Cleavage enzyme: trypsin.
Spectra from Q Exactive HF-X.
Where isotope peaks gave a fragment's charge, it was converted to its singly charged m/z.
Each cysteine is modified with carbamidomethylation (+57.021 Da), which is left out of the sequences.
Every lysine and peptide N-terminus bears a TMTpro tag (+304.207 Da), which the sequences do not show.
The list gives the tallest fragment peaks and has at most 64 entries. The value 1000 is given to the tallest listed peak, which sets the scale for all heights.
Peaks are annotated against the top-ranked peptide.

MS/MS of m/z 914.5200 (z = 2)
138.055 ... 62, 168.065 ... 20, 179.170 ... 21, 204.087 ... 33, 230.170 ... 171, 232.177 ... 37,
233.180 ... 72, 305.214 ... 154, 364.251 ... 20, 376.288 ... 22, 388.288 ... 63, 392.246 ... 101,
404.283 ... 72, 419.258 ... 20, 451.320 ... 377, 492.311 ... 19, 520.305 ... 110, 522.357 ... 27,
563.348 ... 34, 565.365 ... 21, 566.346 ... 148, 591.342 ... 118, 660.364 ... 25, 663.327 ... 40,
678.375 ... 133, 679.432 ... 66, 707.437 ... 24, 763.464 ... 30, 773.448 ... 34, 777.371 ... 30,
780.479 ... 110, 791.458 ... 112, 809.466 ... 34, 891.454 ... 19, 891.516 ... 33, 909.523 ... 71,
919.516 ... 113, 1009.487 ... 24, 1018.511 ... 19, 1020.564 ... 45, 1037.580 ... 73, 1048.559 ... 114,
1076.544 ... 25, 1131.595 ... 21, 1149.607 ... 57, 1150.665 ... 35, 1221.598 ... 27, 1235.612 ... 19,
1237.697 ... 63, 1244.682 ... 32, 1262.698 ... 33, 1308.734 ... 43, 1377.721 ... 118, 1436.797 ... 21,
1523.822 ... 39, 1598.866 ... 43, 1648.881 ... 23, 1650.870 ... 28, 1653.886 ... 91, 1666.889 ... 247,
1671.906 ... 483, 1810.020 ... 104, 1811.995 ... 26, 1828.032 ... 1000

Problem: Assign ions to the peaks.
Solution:
451.32 → y1+ +K
566.35 → y2+ +D
679.43 → y3+ +I
780.48 → y4+ +T
909.52 → y5+ +E
1037.58 → y6+ +Q
1150.67 → y7+ +L
1237.70 → y8+ +S
1308.73 → y9+ +A
1436.80 → y10+ +Q
392.25 → b1+ +S
520.31 → b2+ +Q
591.34 → b3+ +A
678.38 → b4+ +S
791.46 → b5+ +L
919.52 → b6+ +Q
1048.56 → b7+ +E
1149.61 → b8+ +T
1262.70 → b9+ +I
1377.72 → b10+ +D
891.52 → y5-H2O+
660.36 → b4-H2O+
773.45 → b5-H2O+
1131.60 → b8-H2O+
1244.68 → b9-H2O+
364.25 → a1+
492.31 → a2+
563.35 → a3+
763.46 → a5+
1020.56 → a7+
1828.03 → precursor+
305.21 → cleaved tag

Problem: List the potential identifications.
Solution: {"SQASLQETIDK": 0.99}

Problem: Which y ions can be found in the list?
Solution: y1, y2, y3, y4, y5, y6, y7, y8, y9 and y10.